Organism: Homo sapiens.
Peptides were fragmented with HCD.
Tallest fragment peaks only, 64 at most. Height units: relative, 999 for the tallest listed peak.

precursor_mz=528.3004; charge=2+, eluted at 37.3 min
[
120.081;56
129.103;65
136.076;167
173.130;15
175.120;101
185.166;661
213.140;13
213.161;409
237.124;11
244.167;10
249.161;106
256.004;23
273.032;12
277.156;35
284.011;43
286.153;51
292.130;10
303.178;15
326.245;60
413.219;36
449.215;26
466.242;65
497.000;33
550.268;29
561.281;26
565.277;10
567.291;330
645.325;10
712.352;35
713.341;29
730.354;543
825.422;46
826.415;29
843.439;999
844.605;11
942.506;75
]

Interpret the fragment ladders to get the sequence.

The neutral mass calculated from the precursor m/z 528.3004 and charge 2+ is 1054.586 Da.

Reading from the C-terminal end, the y series starts at water plus a proton (19.018):
y1 175.120: +156.102 = R
y2 303.178: +128.058 = Q
y3 466.242: +163.064 = Y
y4 567.291: +101.049 = T
y5 730.354: +163.063 = Y
y6 843.439: +113.085 = L/I
y7 942.506: +99.067 = V
From the final y ion to the whole peptide (MH+): 113.09 = L/I

From a start of one proton (1.007), the b ions read from the N-terminal end:
b2 213.161: +212.154 = a gap, perhaps L/I + V
b3 326.245: +113.084 = L/I

The sequence assigned to this spectrum is LVLYTYQR, and its computed mass is 1054.581 Da. Telling L from I takes more than these masses.

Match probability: 0.99
Identified fragments: 136.076 [Imm-Y], 175.120 [y1], 185.166 [a2], 213.161 [b2], 249.161 [int(LY-CO)], 277.156 [int(LY)], 286.153 [y2-NH3], 292.130 [int(YQ)], 303.178 [y2], 326.245 [b3], 413.219 [y6-H2O++], 449.215 [y3-NH3], 466.242 [y3], 550.268 [y4-NH3], 567.291 [y4], 730.354 [y5], 825.422 [y6-H2O], 826.415 [y6-NH3], 843.439 [y6], 942.506 [y7]